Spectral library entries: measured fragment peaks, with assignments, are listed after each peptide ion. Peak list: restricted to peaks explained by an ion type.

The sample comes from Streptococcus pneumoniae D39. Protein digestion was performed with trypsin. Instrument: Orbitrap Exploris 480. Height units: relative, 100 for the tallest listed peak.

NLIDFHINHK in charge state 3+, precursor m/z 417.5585
130.09 19 y1-17
147.11 28 y1
200.14 100 a2
211.11 8 b2-17
228.13 12 b2
229.12 11 int. ID
252.11 14 int. NH
266.16 11 y2-18
284.17 13 y2
285.13 16 int. FH
324.68 33 y5^2
365.19 10 int. HIN
380.21 7 y3-18
398.22 82 y3
446.72 17 y7-18^2
447.22 20 y7-17^2
455.73 77 y7^2
493.29 9 y4-18
494.28 12 y4-17
503.26 11 y8-18^2
511.30 37 y4
512.27 42 y8^2
513.24 16 int. IDFH
648.36 30 y5
795.42 15 y6
910.45 24 y7
Estimated probability: 99%

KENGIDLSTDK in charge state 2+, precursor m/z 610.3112
129.10 100 y1-18
130.09 11 y1-17
147.11 26 y1
240.14 20 b2-18
244.13 10 y2-18
258.15 8 b2
262.14 23 y2
363.19 20 y3
450.22 24 y4
563.31 32 y5
601.80 31 precursor-17^2
640.29 13 b6-17
657.32 23 b6
678.33 23 y6
848.44 23 y8
962.48 53 y9
1055.51 9 b10-18
1073.51 25 b10
1074.50 14 y10-17
1091.52 30 y10
Estimated probability: 99%

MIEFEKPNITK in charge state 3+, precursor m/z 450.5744
147.11 18 y1
212.10 11 int. PN
215.14 12 int. IT
217.14 100 a2
230.15 4 y2-18
243.13 11 int. IE
245.13 10 b2
248.16 19 y2
249.12 25 int. EF-28
259.11 6 int. EF-18
277.12 7 int. EF
325.19 12 int. PNI
361.25 4 y3
405.21 6 int. FEK
406.24 5 y7-18^2
426.24 5 int. PNIT
475.29 4 y4
488.78 16 y8^2
544.29 20 y9-18^2
553.30 12 y9^2
554.33 7 y5-18
572.34 58 y5
700.44 20 y6
811.47 4 y7-18
829.48 19 y7
976.55 11 y8
1105.59 4 y9
Estimated probability: 99%